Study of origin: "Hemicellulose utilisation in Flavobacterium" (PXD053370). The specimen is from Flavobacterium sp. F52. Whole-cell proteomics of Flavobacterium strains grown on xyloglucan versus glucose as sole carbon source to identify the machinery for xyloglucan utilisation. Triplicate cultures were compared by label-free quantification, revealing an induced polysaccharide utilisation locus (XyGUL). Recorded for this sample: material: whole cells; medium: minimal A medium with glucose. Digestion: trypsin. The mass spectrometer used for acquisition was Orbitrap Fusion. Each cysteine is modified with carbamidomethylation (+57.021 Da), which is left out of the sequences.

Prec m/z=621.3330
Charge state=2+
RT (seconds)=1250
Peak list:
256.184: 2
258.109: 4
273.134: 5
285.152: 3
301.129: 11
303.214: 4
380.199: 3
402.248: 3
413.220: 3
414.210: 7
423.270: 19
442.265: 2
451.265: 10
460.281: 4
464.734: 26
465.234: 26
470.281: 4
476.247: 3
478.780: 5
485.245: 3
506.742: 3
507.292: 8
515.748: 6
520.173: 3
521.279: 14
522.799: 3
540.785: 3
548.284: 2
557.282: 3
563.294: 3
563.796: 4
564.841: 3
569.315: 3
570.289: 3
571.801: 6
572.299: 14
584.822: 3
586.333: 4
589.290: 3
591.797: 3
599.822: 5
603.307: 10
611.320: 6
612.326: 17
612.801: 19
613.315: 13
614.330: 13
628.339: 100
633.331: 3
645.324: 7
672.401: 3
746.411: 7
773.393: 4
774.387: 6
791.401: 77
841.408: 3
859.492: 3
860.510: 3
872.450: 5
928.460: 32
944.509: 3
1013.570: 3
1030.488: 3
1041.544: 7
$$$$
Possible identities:
1) VTIHYPEQVR (confidence 99%)
Share of listed intensity explained: 66% | Precursor neutral mass: 1240.651 Da
Ion assignments: 258.109 internal EQ, 273.134 internal HY-CO, 301.129 internal HY, 402.248 y3, 414.210 internal IHY, 423.270 a4, 451.265 b4, 464.734 y7²⁺, 465.234 y7²⁺ iso1, 521.279 y8²⁺, 571.801 y9²⁺, 586.333 a5, 612.326 precursor-H2O²⁺, 614.330 b5, 628.339 y5, 773.393 y6-H2O, 791.401 y6, 928.460 y7, 1041.544 y8